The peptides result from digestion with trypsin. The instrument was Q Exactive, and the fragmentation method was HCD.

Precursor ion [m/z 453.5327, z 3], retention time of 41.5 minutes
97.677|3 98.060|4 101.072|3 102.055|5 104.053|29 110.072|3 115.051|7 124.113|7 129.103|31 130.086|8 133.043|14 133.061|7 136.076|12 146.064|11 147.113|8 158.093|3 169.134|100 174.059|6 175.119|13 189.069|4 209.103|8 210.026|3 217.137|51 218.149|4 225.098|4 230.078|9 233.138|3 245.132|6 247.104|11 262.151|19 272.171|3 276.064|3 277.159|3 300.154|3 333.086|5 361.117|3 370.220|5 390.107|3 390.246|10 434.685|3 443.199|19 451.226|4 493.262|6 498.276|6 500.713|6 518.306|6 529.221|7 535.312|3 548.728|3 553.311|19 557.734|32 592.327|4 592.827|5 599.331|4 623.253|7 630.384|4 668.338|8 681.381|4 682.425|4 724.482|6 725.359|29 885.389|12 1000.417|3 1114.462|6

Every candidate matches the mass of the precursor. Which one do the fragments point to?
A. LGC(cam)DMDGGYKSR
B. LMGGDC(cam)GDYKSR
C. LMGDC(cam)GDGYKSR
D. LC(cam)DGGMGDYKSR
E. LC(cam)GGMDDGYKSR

Choice B, LMGGDC(cam)GDYKSR.

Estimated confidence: high, 99%
Peak annotations:
imm M 104.053
int GG 115.051
imm C(cam) 133.043
imm Y 136.076
y1-NH3 158.093
y1 175.119
int MG 189.069
a2 217.137
int GGD 230.078
b2 245.132
y2 262.151
int DC(cam) 276.064
y4++ 277.159
int GDC(cam) 333.086
int MGGD 361.117
int GGDC(cam) 390.107
y3 390.246
y7-NH3++ 434.685
y7++ 443.199
y8++ 500.713
y9++ 529.221
y10-H2O++ 548.728
y4 553.311
y10++ 557.734
y11++ 623.253
y5 668.338
y6 725.359
y7 885.389
y8 1000.417
y10 1114.462